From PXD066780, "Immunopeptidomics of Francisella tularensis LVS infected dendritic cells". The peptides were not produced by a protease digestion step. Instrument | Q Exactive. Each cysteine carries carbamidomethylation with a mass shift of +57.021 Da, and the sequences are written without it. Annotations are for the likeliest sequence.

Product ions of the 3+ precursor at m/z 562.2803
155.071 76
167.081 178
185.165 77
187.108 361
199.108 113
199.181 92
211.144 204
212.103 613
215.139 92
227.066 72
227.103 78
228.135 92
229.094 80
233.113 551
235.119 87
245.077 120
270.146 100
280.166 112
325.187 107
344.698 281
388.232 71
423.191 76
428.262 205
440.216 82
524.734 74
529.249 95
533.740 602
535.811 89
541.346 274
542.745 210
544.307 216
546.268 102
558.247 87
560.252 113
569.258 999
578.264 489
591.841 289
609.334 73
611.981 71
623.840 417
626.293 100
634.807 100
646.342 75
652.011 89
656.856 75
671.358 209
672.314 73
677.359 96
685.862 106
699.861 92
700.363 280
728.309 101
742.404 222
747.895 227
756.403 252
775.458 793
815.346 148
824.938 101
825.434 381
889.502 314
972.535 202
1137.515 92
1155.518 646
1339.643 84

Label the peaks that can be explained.
  233.113 y2
  229.094 b2
  728.309 b6
  815.346 b7
  542.745 b10^2
  1155.518 b11
  578.264 b11^2
  634.807 b12^2
  1339.643 b13
  533.740 b10-18^2
  1137.515 b11-18
  569.258 b11-18^2
  626.293 b12-17^2
  270.146 int(PAT)

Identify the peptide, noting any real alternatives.
NNQAYHSPATALAIVD [almost certain]

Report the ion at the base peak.
You are looking at b11-18^2 at m/z 569.258, which corresponds to the first 11 residues (NNQAYHSPATA), charge 2+ after loss of water.

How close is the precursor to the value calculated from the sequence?
m/z calculated: 562.2812. Resulting error: -1.5 ppm.